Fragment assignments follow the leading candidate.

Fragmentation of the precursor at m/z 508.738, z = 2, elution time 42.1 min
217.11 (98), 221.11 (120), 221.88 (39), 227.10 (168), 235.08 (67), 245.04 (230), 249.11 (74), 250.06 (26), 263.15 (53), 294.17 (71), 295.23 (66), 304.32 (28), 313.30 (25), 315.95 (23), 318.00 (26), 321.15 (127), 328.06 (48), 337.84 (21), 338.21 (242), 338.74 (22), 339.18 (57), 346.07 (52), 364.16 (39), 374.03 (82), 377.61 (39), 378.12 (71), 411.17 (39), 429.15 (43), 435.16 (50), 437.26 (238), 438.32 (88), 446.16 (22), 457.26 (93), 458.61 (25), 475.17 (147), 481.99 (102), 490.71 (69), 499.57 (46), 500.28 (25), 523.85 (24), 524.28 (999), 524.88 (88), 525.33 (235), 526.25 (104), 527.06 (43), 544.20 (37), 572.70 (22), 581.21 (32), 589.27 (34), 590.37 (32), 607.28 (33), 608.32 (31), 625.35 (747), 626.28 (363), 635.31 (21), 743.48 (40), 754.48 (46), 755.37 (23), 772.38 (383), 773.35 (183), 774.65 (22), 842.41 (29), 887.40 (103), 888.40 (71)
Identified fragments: y_2 +YR (338.21), y_3 +V (437.26), y_4 +S (524.28), y_5 +T (625.35), y_6 +F (772.38), y_7 +D (887.40), b_2 +ED (245.04), b_7 (842.41), y_2-NH3 (321.15), y_5-H2O (607.28), y_6-H2O (754.48), b_2-H2O (227.10), b_3-H2O (374.03), b_4-H2O (475.17), a_2 (217.11), a_3 (364.16), y_3 13C (438.32), y_5 13C (626.28), y_6 13C (773.35), y_7 13C (888.40)
Candidate: EDFTSVYR (prob. 99%)
PTMs: none
Molecular formula: C45H65N11O16
Theoretical neutral mass: 1015.4611 Da
Intensity explained: 66%
Neutral mass: 1015.461 Da

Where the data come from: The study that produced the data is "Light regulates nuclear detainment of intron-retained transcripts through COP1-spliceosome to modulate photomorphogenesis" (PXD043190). Origin (species): Arabidopsis thaliana. Recorded for this sample: genotype: DCS6 overexpression (YFP tag); treatment: immunoprecipitation bait DCS6 (YFP tag). Peptides were produced with trypsin as the protease. Data were collected with HCD fragmentation on Orbitrap Fusion. Fragment masses are of low resolution, good to about 0.5 m/z.